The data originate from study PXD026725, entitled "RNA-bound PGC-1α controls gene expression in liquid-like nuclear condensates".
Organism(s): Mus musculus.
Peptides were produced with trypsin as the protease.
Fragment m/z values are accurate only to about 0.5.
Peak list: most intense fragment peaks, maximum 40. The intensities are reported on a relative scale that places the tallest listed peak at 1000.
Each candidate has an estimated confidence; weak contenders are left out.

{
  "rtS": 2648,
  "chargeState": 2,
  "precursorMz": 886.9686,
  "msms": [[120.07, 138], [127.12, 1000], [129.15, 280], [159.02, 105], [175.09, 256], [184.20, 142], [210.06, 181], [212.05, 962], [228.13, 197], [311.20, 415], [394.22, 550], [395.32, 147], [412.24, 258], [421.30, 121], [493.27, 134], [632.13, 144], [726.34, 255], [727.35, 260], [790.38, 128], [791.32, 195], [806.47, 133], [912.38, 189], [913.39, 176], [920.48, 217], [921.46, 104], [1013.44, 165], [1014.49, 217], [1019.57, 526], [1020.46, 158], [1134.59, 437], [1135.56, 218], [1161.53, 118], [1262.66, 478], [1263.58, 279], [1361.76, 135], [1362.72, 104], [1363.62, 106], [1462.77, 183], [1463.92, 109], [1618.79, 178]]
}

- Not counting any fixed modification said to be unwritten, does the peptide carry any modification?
  The answer is no.

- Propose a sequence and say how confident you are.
  GPRVTQGRPSFQWTR 0.99

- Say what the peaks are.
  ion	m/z
immonium F	120.07
a2	127.12
immonium W	159.02
y1	175.09
b3	311.20
b5-H2O	493.27
y10^2	632.13
y6-H2O	806.47
y7	921.46
b10-NH3	1019.57
b10-NH3 13C	1020.46
y9	1134.59
y9 13C	1135.56
y10	1262.66
y10 13C	1263.58
y11	1363.62
y12	1462.77
y12 13C	1463.92
y13	1618.79

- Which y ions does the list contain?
  y1, y7, y9, y10, y11, y12 and y13.

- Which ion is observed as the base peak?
  For m/z 127.12, the assignment is a2: the first 2 residues (GP), charge 1+, minus CO.